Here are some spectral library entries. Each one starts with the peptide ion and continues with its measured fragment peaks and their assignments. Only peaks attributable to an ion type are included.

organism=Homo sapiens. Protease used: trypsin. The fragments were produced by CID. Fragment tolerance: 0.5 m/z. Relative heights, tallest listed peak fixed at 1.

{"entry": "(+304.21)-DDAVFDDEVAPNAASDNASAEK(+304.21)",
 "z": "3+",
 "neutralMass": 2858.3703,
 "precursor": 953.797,
 "productMz": [1381.7, 739.7, 1310.6, 687.4, 738.4, 1061.5, 1382.7, 580.4, 1220.5, 775.4, 451.3, 688.3, 832.4, 651.4, 705.4, 1311.6, 1478.8, 809.4, 923.4, 1125.5, 1211.5, 606.2, 1196.6, 1549.8, 730.8, 706.4, 1038.5, 967.5, 766.4, 633.4],
 "intensity": [1.000, 0.665, 0.640, 0.550, 0.529, 0.424, 0.422, 0.357, 0.341, 0.312, 0.298, 0.239, 0.223, 0.223, 0.219, 0.213, 0.197, 0.161, 0.142, 0.130, 0.108, 0.104, 0.086, 0.085, 0.084, 0.080, 0.077, 0.070, 0.068, 0.067],
 "annotation": ["y11", "b11++ or y12++", "b9", "b4-H2O", "y4", "b18++", "y11 isotope", "y2", "y21++", "y13++", "y1", "b4-H2O isotope", "b13++", "y3", "b4", "b9 isotope", "y12 or b11", "y5", "y6", "y8", "b8", "b3", "y9", "y13", "b11-H2O++ or y12-H2O++", "b4 isotope", "y7", "b6", "y13-H2O++", "y3-H2O"]}
Estimated probability: 0.99